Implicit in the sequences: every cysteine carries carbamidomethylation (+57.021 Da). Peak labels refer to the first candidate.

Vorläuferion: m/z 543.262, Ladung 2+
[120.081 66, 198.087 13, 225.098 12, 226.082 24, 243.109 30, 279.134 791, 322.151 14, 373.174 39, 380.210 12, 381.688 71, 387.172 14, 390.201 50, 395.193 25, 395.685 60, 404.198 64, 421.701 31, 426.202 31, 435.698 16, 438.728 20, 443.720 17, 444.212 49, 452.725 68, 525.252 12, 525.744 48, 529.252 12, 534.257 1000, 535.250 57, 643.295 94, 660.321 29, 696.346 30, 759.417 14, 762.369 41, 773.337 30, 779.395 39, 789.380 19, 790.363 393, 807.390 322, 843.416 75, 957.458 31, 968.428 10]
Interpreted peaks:
  279.134 y2 +PY
  426.202 y3 +F
  696.346 y5 +RN
  843.416 y6 +F
  957.458 y7 +N
  243.109 b2 +QN
  660.321 b5 +FRN
  807.390 b6 +F
  404.198 b6^2
  452.725 b7^2 +P
  225.098 b2-H2O
  226.082 b2-NH3
  529.252 b4-NH3
  643.295 b5-NH3
  322.151 b5-NH3^2
  789.380 b6-H2O
  790.363 b6-NH3
  395.193 b6-H2O^2
  395.685 b6-NH3^2
  443.720 b7-H2O^2
  444.212 b7-NH3^2
  779.395 a6
  534.257 precursor-H2O^2
  120.081 F immonium
Match: QNFRNFPY (99%)
Share of listed intensity explained: 87% | Observed mass: 1084.509 Da

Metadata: Sample conditions: run type: standard. Which fragmentation method? HCD. Sample: chemically synthesised peptides.